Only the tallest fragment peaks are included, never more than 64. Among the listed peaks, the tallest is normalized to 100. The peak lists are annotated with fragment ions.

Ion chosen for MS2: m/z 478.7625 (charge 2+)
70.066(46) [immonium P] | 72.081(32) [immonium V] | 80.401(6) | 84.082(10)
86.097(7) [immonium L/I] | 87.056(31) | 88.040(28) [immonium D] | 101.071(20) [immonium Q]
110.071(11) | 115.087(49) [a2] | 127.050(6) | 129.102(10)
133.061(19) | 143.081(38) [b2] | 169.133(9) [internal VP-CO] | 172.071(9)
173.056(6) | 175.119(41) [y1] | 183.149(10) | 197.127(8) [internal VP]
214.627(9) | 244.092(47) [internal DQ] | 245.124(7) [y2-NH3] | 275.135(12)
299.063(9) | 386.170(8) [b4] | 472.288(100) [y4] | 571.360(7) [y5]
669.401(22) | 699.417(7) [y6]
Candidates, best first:
1) AADQVPISR (secure)
Modified residues: none; Chemical formula: C40H69N13O14; Intensity explained: 73%; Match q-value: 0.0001; From protein: Valine--tRNA ligase (valS, A0A147F226); Position in protein: 131-139; Order not fixed by the main ion series: P6-S8

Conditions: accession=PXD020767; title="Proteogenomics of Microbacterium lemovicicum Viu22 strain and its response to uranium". Source organism: Microbacterium sp. LEw-1055. Proteins were digested with trypsin. Run on Q Exactive HF.